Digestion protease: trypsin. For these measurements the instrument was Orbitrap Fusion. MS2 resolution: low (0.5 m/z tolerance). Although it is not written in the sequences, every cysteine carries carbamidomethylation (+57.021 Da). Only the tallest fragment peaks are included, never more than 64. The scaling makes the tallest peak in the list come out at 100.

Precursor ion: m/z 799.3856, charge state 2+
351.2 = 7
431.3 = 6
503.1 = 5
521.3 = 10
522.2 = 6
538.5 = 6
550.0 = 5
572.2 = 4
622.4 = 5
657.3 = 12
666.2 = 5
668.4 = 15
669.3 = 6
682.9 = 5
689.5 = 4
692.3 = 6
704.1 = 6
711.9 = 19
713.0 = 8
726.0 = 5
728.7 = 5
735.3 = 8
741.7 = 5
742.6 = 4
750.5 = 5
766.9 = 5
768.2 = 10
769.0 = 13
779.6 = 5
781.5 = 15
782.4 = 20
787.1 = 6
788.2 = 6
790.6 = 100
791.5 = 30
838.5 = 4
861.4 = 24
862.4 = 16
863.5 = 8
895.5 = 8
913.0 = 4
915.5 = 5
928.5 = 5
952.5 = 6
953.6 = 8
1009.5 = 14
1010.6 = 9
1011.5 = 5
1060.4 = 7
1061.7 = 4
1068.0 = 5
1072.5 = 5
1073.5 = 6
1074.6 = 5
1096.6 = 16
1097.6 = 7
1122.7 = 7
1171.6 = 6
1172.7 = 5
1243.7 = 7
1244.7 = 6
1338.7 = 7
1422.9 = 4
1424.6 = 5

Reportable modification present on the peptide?
No.

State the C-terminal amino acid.
Lysine (K).

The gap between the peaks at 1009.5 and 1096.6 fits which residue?
The gap is 87.1, which matches serine (S), residue mass 87.0.

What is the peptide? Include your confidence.
QSGGGDSGGGGLFGLFGK - 0.99

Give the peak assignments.
mz,ion
351.2,y3
521.3,y5
572.2,b7-NH3
668.4,y6
669.3,y6 M+1
735.3,y17++
781.5,y7
790.6,p-H2O++
838.5,y8
895.5,y9
952.5,y10
1009.5,y11
1010.6,y11 M+1
1060.4,b13-NH3
1096.6,y12
1097.6,y12 M+1

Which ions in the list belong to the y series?
y3, y5, y6, y7, y8, y9, y10, y11, y12 and y17.

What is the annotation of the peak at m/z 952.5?
The peak at m/z 952.5 belongs to y10, i.e. the last 10 residues (GGGLFGLFGK), charge 1+.

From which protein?
Uncharacterized protein (KP509_17G022500, A0A8T2SXK9), residues 75 to 92.

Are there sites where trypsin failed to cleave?
There are none.